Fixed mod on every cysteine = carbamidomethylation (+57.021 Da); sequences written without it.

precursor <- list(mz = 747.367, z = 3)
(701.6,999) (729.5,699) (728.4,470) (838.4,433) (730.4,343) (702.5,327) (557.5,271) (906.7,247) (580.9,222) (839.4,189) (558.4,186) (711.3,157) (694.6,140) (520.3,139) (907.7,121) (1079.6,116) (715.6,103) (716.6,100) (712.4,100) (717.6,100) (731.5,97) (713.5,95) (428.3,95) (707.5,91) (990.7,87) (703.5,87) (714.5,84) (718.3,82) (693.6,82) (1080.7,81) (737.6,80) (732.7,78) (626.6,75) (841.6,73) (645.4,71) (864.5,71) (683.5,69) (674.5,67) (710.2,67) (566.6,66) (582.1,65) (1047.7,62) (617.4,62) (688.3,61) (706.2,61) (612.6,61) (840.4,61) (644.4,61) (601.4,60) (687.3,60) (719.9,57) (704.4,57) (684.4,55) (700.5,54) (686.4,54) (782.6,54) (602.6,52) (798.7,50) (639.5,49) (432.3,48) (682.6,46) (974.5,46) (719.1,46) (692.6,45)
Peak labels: 428.3 [y4], 557.5 [y5], 782.6 [y7], 1079.6 [y10], 701.6 [y13^2], 798.7 [y15^2], 838.4 [b7], 580.9 [b10^2], 729.5 [b13^2], 906.7 [b16^2], 990.7 [b18^2], 839.4 [b7 M+1], 1080.7 [y10 M+1]
Proposed sequence: TCRPEGHPPQPEAPQEPALK selected as M+1 - tentative; or TCRPEGHPPQPEAPQ[+0.9840]EPALK - speculative; or TCRPEGHPPQ[+0.9840]PEAPQEPALK - speculative
Neutral mass: 2239.079 Da (M+1 peak)

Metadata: Species of origin: Homo sapiens. Sample details: material: carotid atherosclerotic plaque tissue; clinical group: carotid atherosclerosis; method: SDS-PAGE in-gel tryptic digest, label-free LC-MS/MS; fraction: gel band 5. The enzyme used for digestion was trypsin. Frag. method: CID. MS2 resolution: low (0.5 m/z tolerance).